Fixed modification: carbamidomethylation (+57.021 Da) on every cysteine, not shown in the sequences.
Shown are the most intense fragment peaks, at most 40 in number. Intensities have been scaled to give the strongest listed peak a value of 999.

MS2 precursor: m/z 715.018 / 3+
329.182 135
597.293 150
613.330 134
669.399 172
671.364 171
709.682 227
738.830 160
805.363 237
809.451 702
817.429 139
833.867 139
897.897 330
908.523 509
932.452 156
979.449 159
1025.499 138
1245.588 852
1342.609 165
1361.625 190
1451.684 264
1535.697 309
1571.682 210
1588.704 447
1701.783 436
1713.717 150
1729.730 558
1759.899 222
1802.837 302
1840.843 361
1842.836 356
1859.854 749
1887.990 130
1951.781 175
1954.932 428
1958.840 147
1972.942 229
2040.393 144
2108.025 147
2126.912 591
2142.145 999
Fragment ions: 817.43 y(7), 932.45 y(8) +D, 1245.59 y(11) +PTD, 1588.70 y(14) +NND, 1701.78 y(15) +L, 1802.84 y(16) +T, 1859.85 y(17) +G, 1972.94 y(18) +L, 669.40 b(7), 1342.61 y(12)-18, 1571.68 y(14)-17, 1842.84 y(17)-17, 1954.93 y(18)-18, 329.18 internal TLN
Best match: GLLGTLNNDPTDDFTLHSGR
P(correct): 90%
Modified residues: none
Calculated monoisotopic mass: 2142.0342 Da
Share of listed intensity explained: 39%
Precursor neutral mass: 2142.032 Da

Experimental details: The sample was taken from Homo sapiens. Digestion was done with trypsin. Acquisition instrument: timsTOF Pro. Where isotope peaks gave a fragment's charge, it was converted to its singly charged m/z.